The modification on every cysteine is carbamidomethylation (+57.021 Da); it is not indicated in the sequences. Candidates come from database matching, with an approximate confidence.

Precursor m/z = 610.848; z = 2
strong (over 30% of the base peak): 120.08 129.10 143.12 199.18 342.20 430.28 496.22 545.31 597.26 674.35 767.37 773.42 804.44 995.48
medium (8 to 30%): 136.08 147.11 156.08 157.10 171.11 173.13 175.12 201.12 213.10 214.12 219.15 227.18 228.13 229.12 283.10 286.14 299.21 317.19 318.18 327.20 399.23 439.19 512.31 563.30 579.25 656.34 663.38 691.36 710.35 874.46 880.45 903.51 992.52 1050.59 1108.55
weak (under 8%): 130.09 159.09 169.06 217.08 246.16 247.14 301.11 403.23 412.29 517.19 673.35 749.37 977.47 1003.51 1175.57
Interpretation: GIFVIQSESLK
Confidence: secure
Monoisotopic mass: 1219.6812 Da
Explained intensity: 26%
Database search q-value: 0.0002
Protein match: Secretory phospholipase A2 receptor (PLA2R1, Q13018)
Position in protein: 39-49
Observed mass: 1219.681 Da
Residues the ladder does not order: G1-I2, S7-E8, S9-L10
Ion assignments:
120.08 → imm(F)
129.10 → y1-H2O
130.09 → y1-NH3
143.12 → a2
147.11 → y1
171.11 → b2
318.18 → b3
563.30 → y5
673.35 → y6-H2O
691.36 → y6
804.44 → y7
874.46 → b8
903.51 → y8
1050.59 → y9
Probably mixed in: GVGIISEGNETVEDIAAR, charge 3, m/z 610.65; its peaks: b2 157.10, y1 175.12, b3 214.12, y2 246.16, y3 317.19, b4 327.20, y4 430.28, y5 545.31, y6 674.35, y7 773.42, y9 1003.51

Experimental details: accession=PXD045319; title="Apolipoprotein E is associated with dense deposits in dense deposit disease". Organism(s): Homo sapiens. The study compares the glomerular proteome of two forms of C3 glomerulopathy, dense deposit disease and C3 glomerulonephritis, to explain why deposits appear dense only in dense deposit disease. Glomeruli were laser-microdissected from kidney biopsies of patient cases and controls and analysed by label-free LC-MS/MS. Experimental condition: material: laser-microdissected glomeruli (FFPE kidney biopsy). Digestion of the proteins employed trypsin.